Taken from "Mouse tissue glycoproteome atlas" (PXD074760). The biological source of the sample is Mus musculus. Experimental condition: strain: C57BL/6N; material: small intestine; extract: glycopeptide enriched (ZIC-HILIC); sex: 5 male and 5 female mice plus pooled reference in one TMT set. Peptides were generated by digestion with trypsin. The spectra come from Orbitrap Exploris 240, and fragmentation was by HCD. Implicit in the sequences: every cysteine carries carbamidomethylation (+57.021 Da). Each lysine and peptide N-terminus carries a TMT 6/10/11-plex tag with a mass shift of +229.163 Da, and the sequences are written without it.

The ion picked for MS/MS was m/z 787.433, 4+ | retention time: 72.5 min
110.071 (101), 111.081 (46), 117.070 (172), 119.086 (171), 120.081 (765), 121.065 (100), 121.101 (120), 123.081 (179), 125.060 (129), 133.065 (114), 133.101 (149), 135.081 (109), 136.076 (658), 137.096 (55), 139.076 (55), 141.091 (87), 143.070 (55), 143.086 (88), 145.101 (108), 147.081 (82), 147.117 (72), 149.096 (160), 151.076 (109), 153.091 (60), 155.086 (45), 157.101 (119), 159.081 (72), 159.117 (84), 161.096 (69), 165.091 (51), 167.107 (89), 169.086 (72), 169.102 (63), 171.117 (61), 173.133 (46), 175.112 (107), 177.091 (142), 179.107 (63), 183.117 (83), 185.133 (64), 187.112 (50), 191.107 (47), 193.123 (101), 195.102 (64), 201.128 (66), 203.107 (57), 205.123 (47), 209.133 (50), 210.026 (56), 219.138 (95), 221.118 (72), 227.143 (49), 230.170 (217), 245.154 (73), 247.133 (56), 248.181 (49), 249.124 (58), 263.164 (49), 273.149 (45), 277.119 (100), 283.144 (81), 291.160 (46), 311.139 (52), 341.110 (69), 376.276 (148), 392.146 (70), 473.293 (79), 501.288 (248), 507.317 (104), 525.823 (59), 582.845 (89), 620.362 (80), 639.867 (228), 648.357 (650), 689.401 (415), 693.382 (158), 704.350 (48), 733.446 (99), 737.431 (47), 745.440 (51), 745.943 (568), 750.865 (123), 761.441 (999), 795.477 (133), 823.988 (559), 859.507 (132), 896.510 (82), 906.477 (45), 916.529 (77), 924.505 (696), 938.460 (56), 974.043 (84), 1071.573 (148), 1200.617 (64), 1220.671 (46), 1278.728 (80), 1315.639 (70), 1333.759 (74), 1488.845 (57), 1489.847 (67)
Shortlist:
#1 DGVFLYFEDNAGVIVNNKGEMK (confidence 0.99)
Modifications: only the fixed ones
Calculated mass: 3145.6727 Da
Share of listed intensity explained: 61%
Bond coverage: 18 of 21
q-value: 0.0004
Stretches of unproven order: D1-V3, G19-E20
Annotation:
- 120.081: F immonium
- 136.076: Y immonium
- 230.170: intact tag
- 249.124: internal FE-CO
- 277.119: internal FE
- 283.144: internal YF-CO
- 311.139: internal YF
- 376.276: y1
- 392.146: internal FED
- 473.293: a3
- 501.288: b3
- 507.317: y2
- 525.823: y5^2+
- 582.845: y6^2+
- 620.362: a4
- 639.867: y7^2+
- 648.357: b4
- 689.401: y8^2+
- 693.382: y4
- 733.446: a5
- 737.431: y9-NH3^2+
- 745.943: y9^2+
- 761.441: b5
- 795.477: y10^2+
- 823.988: y11^2+
- 859.507: y12^2+
- 896.510: a6
- 916.529: y13^2+
- 924.505: b6
- 974.043: y14^2+
- 1071.573: b7
- 1200.617: b8
- 1278.728: y7
- 1315.639: b9